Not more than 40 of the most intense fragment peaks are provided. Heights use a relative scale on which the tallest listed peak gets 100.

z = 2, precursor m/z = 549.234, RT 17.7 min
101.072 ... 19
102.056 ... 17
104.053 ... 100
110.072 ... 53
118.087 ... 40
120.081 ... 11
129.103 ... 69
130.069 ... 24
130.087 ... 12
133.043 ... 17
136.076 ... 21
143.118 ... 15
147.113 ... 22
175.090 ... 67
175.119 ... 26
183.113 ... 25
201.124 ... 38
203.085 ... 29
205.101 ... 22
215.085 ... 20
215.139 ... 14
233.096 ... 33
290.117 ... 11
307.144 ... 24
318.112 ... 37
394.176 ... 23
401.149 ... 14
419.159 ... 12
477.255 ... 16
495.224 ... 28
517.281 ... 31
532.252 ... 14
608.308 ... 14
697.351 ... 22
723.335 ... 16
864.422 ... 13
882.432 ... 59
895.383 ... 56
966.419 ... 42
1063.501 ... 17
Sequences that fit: {"MAGDDLTC[+57.0215]SK": 0.95}
PTMs: carbamidomethylation on C8
Calculated monoisotopic mass: 1096.4529 Da
Cleavages seen: 7 of 9
From protein: Uncharacterized protein LOC116305247 (LOC116305247, A0A6P8IUJ8)
Observed mass: 1096.453 Da
Identified fragments:
104.05 → imm. M
129.10 → y1-H2O
130.09 → y1-NH3
133.04 → imm. C(cam)
147.11 → y1
175.09 → a2
203.09 → b2
394.18 → y3
495.22 → y4
608.31 → y5
723.34 → y6
895.38 → y8
966.42 → y9

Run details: Sampled organism(s): Actinia fragacea. Sample details: extract: SDT buffer protein extract, trypsin digest. The sample was digested using trypsin. Mass spectrometer: Q Exactive HF. Fragmentation method: HCD.